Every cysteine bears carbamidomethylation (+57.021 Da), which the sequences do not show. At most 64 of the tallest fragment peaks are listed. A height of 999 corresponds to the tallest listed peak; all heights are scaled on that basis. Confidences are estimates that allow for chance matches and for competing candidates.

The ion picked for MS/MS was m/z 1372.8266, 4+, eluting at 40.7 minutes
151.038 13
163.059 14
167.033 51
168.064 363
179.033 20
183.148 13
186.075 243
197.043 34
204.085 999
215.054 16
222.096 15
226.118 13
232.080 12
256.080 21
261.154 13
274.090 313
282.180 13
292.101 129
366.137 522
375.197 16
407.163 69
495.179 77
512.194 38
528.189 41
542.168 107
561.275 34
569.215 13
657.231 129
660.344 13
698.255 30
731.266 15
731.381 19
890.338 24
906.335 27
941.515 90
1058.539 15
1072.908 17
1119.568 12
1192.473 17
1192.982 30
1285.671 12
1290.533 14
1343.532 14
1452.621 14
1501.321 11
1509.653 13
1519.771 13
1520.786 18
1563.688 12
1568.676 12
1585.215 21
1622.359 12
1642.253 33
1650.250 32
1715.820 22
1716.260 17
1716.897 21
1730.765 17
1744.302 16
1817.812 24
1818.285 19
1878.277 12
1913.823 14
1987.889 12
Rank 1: unidentified
Precursor neutral mass: 5487.277 Da

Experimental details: Proteins were proteolysed with trypsin. Precursor fragmentation: HCD.